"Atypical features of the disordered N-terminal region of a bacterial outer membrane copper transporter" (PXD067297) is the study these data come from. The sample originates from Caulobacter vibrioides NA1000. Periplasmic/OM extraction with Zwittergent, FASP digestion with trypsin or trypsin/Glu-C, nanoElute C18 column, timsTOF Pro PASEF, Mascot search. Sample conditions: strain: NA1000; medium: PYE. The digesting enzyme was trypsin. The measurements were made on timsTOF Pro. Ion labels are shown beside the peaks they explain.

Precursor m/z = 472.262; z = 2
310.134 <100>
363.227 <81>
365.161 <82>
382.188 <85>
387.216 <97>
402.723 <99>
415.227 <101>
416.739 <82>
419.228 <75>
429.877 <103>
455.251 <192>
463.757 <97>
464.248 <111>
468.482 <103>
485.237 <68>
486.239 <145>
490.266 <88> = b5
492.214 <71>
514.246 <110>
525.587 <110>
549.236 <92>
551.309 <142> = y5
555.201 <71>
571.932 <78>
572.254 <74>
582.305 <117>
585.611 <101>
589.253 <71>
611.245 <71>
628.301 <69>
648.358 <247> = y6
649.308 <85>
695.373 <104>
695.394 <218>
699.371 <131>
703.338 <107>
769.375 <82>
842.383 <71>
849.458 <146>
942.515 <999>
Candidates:
1. TPPPPAHAR: 90%
Modifications: none
Elemental formula: C42H66N14O11
Monoisotopic mass: 942.5035 Da
Explained intensity: 9%
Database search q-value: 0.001
Source protein: Flagellum-specific ATP synthase (fliI, B8H363)
Residues: 126-134
Measured neutral mass: 942.509 Da